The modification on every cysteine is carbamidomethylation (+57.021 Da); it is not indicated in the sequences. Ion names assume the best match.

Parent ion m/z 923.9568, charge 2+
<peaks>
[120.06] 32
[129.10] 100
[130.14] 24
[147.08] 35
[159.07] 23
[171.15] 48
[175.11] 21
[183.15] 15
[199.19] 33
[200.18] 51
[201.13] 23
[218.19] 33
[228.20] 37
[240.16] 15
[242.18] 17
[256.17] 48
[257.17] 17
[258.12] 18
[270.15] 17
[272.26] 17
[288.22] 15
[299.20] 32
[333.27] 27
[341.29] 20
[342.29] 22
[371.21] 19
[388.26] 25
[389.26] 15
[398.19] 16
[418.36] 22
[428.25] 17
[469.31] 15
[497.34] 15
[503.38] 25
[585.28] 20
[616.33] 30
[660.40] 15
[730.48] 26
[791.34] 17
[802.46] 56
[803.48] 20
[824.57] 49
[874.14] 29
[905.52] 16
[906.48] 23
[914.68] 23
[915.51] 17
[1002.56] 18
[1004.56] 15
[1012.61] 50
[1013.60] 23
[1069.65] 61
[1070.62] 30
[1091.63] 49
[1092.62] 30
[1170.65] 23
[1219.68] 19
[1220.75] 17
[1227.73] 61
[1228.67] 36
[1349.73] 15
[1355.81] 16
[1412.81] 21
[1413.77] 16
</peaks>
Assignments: 175.11: y1 | 388.26: y3 | 503.38: y4 | 616.33: y5 | 802.46: y6 | 1012.61: y8 | 1069.65: y9 | 1170.65: y10 | 1227.73: y11 | 1355.81: y12 | 1412.81: y13 | 201.13: b2 | 288.22: b3 | 256.17: y2-H2O | 371.21: y3-NH3 | 183.15: b2-H2O | 270.15: b3-H2O | 660.40: b7-NH3 | 120.06: imm. F | 159.07: imm. W | 803.48: y6+i | 1013.60: y8+i | 1070.62: y9+i | 1228.67: y11+i | 1413.77: y13+i
Peptide candidates:
1. EASFGQGTGPIWLDNVR (0.99)
PTMs: none | Precursor mass error: -1.0 ppm | Share of listed intensity explained: 41% | Neutral mass: 1845.899 Da | Order not shown by the fragments: E1-A2, P10-I11, N15-V16

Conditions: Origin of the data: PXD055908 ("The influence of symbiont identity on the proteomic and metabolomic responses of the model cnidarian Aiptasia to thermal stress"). The biological source of the sample is Exaiptasia diaphana. Recorded for this sample: material: host tissue fraction (symbionts removed). Cleaved with trypsin. Run on Orbitrap Fusion Lumos, fragmented with HCD. Fragment m/z values are accurate only to about 0.5.